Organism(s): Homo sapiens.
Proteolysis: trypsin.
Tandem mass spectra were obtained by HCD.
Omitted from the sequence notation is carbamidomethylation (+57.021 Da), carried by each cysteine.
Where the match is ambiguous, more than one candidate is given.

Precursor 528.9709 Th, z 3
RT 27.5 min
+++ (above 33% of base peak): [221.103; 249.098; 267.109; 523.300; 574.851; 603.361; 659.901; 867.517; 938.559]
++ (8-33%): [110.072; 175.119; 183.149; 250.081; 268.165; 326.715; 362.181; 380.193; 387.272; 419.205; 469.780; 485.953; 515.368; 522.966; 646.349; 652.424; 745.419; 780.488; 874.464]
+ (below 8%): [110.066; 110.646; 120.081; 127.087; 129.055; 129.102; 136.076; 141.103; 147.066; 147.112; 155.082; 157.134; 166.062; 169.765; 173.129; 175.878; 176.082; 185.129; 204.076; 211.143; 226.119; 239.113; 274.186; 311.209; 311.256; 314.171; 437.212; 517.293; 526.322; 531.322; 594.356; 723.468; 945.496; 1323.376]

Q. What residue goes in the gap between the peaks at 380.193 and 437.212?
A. It works out to 57.019, which fits glycine (G) (residue mass 57.021).

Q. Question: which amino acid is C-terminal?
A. That is arginine (R).

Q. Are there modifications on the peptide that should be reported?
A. Negative.

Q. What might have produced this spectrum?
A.
1. EHLGPLASGAHKLVR - very high, 99%

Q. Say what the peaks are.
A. 110.072 immonium H; 127.087 internal GP-CO; 155.082 internal GP; 157.134 internal LA-CO; 175.119 y1; 183.149 internal PL-CO; 185.129 internal LA; 211.143 internal PL; 239.113 a2; 249.098 b2-H2O; 267.109 b2; 268.165 internal LGP; 274.186 y2; 326.715 y5 2+; 362.181 b3-H2O; 380.193 b3; 387.272 y3; 419.205 b4-H2O; 437.212 b4; 469.780 y9 2+; 485.953 y14 3+; 515.368 y4; 522.966 precursor-H2O 3+; 523.300 precursor-NH3 3+; 526.322 y10 2+; 574.851 y11 2+; 594.356 y12-H2O 2+; 603.361 y12 2+; 652.424 y5; 659.901 y13 2+; 723.468 y6; 780.488 y7; 867.517 y8; 938.559 y9